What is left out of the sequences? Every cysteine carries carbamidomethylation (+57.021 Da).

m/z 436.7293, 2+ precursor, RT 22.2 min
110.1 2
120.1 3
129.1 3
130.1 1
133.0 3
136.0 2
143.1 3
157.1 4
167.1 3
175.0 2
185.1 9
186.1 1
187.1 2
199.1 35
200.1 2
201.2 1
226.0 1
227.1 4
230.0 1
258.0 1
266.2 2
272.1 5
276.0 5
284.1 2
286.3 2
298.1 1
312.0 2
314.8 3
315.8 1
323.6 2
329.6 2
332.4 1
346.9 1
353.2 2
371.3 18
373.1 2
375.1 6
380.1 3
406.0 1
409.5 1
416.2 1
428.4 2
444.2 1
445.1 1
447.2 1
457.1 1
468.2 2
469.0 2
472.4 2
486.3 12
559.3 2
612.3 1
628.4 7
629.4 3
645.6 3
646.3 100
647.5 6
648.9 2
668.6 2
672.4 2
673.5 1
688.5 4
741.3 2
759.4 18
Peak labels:
- 185.1: y1 +R(+10.01)
- 272.1: y2 +S
- 371.3: y3 +V
- 486.3: y4 +D
- 646.3: y5 +C
- 759.4: y6 +I
- 380.1: y6^2+
- 227.1: b2 +LI
- 688.5: b6
- 167.1: y1-H2O
- 353.2: y3-H2O
- 628.4: y5-H2O
- 741.3: y6-H2O
- 199.1: a2
- 647.5: y5 iso1
Potential peptides:
* LICDVSR(+10.01) 99%
PTMs: a heavy SILAC label on R7
Molecular formula: C29[13C]6H63N7[15N]4O12S
Monoisotopic mass: 871.4461 Da
Cleavages seen: 6 of 6
Protein match: Arginine--tRNA ligase, cytoplasmic (RARS1, P54136)
Measured neutral mass: 871.444 Da

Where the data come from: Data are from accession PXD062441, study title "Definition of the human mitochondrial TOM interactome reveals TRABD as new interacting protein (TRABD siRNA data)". Sample source (organism): Homo sapiens. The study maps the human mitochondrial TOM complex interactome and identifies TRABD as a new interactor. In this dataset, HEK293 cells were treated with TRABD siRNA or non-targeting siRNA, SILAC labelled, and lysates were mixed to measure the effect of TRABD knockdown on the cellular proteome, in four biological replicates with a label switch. The digestion used trypsin. How were the spectra acquired? On Orbitrap Ascend, using HCD. Fragment tolerance: 0.5 m/z.